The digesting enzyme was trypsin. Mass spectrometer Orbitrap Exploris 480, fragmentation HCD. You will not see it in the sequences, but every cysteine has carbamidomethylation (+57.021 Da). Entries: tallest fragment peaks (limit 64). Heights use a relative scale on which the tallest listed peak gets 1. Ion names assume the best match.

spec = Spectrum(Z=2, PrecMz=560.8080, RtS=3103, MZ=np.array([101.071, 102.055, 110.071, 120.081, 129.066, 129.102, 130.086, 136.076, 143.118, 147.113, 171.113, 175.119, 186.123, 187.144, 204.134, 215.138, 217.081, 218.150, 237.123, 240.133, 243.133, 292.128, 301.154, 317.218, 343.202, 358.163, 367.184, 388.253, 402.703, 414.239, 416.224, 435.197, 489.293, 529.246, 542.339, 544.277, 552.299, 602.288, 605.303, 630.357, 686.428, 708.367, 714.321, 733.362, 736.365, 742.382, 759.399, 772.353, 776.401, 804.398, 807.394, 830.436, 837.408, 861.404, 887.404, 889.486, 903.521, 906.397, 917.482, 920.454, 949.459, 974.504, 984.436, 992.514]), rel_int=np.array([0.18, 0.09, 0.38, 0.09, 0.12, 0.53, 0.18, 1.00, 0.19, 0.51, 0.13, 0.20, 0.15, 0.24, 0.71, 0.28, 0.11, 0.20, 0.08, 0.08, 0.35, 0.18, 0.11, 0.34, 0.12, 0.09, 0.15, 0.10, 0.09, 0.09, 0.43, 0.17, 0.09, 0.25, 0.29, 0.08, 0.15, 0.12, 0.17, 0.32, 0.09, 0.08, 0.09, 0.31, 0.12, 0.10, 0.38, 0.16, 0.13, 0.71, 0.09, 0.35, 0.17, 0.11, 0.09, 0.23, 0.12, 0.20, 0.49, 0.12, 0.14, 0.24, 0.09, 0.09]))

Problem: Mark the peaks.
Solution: [(101.071, "immonium Q"), (129.102, "y1-H2O"), (130.086, "y1-NH3"), (136.076, "immonium Y"), (147.113, "y1"), (186.123, "y2-H2O"), (204.134, "y2"), (317.218, "y3"), (367.184, "b6^2+"), (388.253, "y4"), (402.703, "b7^2+"), (435.197, "b3"), (552.299, "parent-NH3^2+"), (605.303, "b5"), (733.362, "b6"), (776.401, "a7"), (804.398, "b7"), (889.486, "a8"), (917.482, "b8"), (974.504, "b9")]

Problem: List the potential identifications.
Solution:
#1 RYDGLQALGK [very strong]

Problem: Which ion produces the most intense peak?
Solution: m/z 136.076 is immonium Y: the immonium ion of tyrosine.